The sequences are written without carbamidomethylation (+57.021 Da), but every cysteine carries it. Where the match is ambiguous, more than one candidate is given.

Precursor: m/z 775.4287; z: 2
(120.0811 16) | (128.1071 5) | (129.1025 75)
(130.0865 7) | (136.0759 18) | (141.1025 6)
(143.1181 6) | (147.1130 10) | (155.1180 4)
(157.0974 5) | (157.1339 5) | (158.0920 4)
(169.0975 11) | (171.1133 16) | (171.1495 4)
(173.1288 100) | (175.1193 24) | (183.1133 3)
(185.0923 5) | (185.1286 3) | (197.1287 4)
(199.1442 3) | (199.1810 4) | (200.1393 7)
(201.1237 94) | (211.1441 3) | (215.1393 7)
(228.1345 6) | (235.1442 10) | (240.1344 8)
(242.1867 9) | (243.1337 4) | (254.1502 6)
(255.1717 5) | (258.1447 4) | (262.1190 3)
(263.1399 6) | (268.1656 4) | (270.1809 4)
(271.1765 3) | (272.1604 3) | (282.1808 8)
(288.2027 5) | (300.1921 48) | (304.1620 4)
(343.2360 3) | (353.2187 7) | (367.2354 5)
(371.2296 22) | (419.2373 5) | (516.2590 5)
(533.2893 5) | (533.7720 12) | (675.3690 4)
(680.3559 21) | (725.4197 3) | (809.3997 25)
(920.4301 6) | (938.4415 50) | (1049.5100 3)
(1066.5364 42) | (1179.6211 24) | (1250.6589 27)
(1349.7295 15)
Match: TVVALKEEFNMLR [99%]
PTMs: none
Chemical formula: C69H116N18O20S
Mass error: +6.1 ppm
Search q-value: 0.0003
Organism: Treponema denticola
Measured neutral mass: 1548.843 Da
Order not fixed by the main ion series: T1-V2, N10-M11
Peak annotations:
- F immonium, 120.0811
- internal VA-28, 143.1181
- internal AL-28, 157.1339
- y1-17, 158.0920
- internal VA, 171.1133
- internal VV-28, 171.1495
- a2, 173.1288
- y1, 175.1193
- b2-18, 183.1133
- internal AL, 185.1286
- internal VV, 199.1442
- b2, 201.1237
- internal KE-18, 240.1344
- internal LK, 242.1867
- internal KE, 258.1447
- internal FN, 262.1190
- internal VVA, 270.1809
- y2-17, 271.1765
- b3-18, 282.1808
- y2, 288.2027
- b3, 300.1921
- a4, 343.2360
- b4-18, 353.2187
- b4, 371.2296
- y4-17, 516.2590
- y4, 533.2893
- y8^2, 533.7720
- y11^2, 675.3690
- y5, 680.3559
- y6, 809.3997
- y7-18, 920.4301
- y7, 938.4415
- y8-17, 1049.5100
- y8, 1066.5364
- y9, 1179.6211
- y10, 1250.6589
- y11, 1349.7295

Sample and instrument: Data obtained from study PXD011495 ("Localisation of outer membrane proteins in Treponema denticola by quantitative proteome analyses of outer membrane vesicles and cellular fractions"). The origin of the sample is Treponema denticola ATCC 35405. Sample details: strain: ATCC 35405. Enzymatic digestion was performed using trypsin. Acquisition details: instrument Q Exactive, fragmentation HCD.